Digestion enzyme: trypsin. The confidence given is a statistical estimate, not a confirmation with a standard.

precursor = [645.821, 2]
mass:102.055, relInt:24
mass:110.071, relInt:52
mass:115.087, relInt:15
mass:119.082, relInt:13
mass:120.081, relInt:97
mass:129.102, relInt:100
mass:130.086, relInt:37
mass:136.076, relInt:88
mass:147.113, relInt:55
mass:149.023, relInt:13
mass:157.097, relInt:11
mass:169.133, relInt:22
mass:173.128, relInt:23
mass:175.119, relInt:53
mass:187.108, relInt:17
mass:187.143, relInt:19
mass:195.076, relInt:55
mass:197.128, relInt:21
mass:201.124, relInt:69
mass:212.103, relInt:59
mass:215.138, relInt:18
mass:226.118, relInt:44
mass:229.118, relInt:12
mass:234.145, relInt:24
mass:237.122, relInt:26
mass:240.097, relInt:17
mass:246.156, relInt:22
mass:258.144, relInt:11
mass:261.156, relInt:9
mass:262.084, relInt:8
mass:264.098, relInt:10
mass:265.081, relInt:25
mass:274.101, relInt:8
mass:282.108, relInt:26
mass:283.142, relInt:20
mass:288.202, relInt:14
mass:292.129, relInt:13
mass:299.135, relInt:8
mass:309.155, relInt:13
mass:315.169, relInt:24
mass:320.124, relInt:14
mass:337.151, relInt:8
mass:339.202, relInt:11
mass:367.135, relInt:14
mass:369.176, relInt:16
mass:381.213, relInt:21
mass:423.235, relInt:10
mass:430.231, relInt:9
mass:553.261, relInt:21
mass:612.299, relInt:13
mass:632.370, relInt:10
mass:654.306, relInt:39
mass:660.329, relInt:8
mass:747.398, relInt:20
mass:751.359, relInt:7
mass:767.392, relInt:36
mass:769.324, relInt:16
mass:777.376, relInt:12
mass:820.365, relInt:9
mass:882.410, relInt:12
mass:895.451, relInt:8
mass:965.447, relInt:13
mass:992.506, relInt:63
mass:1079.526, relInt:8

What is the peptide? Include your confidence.
NPSPQLTGDFSK, probability 0.99

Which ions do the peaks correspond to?
147.113 is y(1) | 234.145 is y(2) | 381.213 is y(3) | 553.261 is y(5) | 654.306 is y(6) | 767.392 is y(7) | 895.451 is y(8) | 992.506 is y(9) | 1079.526 is y(10) | 212.103 is b(2) | 299.135 is b(3) | 129.102 is y(1)-H2O | 130.086 is y(1)-NH3 | 195.076 is b(2)-NH3 | 282.108 is b(3)-NH3 | 274.101 is int(TGD) | 320.124 is int(GDF) | 339.202 is int(PQL) | 612.299 is int(PQLTGD) | 120.081 is immonium F

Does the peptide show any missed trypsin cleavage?
Missed cleavages: none.

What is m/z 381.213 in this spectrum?
It is y(3) at m/z 381.213: the last 3 residues (FSK), charge 1+.